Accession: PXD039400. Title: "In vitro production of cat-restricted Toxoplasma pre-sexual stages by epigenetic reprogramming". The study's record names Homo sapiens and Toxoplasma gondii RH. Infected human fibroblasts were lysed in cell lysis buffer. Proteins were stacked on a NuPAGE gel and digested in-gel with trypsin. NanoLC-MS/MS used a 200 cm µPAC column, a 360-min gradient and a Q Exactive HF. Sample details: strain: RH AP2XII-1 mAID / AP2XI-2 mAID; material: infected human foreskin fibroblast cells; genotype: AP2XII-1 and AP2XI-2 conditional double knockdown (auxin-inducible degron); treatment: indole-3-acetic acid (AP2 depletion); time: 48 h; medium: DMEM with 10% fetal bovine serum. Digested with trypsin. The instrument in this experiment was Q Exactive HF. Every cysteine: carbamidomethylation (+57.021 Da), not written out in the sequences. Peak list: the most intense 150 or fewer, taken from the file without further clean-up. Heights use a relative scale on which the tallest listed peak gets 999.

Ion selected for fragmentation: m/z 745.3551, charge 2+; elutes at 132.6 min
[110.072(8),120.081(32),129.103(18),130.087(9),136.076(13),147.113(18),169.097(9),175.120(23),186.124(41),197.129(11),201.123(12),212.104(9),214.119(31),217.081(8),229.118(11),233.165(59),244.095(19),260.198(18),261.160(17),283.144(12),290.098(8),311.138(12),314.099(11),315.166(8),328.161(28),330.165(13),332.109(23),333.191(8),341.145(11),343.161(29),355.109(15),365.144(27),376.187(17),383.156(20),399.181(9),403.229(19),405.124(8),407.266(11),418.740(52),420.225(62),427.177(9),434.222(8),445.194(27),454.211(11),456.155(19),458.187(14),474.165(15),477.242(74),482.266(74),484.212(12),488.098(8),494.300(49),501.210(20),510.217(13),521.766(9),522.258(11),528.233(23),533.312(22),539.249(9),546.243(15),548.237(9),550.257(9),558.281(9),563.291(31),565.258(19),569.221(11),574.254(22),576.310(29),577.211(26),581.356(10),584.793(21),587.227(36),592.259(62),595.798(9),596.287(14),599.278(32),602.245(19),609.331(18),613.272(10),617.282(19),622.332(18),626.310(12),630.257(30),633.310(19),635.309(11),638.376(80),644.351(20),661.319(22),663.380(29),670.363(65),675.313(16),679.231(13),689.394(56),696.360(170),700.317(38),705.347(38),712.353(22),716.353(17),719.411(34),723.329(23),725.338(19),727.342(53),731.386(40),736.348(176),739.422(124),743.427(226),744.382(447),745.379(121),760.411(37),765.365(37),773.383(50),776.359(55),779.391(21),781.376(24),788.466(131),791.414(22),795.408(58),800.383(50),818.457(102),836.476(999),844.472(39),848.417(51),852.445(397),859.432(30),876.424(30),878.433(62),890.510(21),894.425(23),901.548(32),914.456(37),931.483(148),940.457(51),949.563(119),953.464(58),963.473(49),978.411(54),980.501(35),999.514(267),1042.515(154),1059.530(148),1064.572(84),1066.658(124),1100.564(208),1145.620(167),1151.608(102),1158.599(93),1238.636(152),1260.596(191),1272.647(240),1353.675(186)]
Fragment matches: [(147.113, "y1 +K"), (260.198, "y2 +L"), (407.266, "y3 +F"), (494.300, "y4 +S"), (609.331, "y5 +D"), (696.360, "y6 +S"), (852.445, "y8 +GV"), (999.514, "y9 +F"), (1100.564, "y10 +T"), (1260.596, "y11 +C"), (129.103, "y1-18"), (130.087, "y1-17"), (212.104, "b2-18"), (474.165, "b4-17"), (978.411, "b9-18"), (736.348, "precursor-18^2+"), (290.098, "SDS internal"), (120.081, "immonium F")]
Assignment: QTCTFGVSDSFLK
Estimated confidence: confident
Modifications: only the fixed ones
Calculated mass: 1488.6919 Da
Share of listed intensity explained: 20%
Species: Toxoplasma gondii
Observed mass: 1488.696 Da
Order not shown by the fragments: Q1-T2, G6-V7